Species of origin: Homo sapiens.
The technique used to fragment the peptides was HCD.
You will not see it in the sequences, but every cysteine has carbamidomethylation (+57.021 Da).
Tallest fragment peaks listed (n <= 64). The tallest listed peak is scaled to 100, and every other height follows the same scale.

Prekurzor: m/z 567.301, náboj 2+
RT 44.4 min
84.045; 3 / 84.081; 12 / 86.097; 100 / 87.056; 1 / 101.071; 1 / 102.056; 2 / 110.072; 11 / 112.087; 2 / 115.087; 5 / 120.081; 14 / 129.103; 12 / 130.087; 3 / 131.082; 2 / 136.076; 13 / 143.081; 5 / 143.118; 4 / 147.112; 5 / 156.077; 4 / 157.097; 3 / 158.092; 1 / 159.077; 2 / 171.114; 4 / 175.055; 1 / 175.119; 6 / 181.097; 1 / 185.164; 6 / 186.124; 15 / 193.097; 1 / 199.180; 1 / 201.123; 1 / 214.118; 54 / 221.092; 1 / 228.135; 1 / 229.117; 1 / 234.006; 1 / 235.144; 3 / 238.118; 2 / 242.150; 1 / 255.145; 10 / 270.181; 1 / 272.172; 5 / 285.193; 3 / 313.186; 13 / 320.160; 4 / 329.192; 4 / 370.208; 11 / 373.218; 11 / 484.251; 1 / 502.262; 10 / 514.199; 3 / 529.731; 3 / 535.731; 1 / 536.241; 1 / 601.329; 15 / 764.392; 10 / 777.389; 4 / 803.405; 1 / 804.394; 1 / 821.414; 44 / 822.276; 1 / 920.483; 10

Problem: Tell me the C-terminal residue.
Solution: R, that is, arginine.

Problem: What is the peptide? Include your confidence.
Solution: (carb)-GIVGYVETPR (prob. 99%)

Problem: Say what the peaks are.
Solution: 84.05 [imm E-H2O] | 86.10 [imm L/I] | 102.06 [imm E] | 112.09 [imm R-NH3] | 129.10 [VG-CO internal] | 136.08 [imm Y] | 157.10 [VG internal] | 158.09 [y1-NH3+] | 175.12 [y1+] | 186.12 [a2+] | 193.10 [GY-CO internal] | 201.12 [VE-CO internal] | 214.12 [b2+] | 221.09 [GY internal] | 229.12 [VE internal] | 255.15 [y2-NH3+] | 270.18 [IVG internal] | 272.17 [y2+] | 285.19 [a3+] | 313.19 [b3+] | 320.16 [VGY internal] | 370.21 [b4+] | 373.22 [y3+] | 484.25 [y4-H2O+] | 502.26 [y4+] | 601.33 [y5+] | 764.39 [y6+] | 803.41 [y7-H2O+] | 804.39 [y7-NH3+] | 821.41 [y7+] | 920.48 [y8+]

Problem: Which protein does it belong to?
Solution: Large ribosomal subunit protein uL3 (RPL3, P39023), residues 88 to 97.

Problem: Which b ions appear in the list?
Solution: b2, b3 and b4.

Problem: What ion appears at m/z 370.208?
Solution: m/z 370.208, ion b4+, the first 4 residues (GIVG), charge 1+.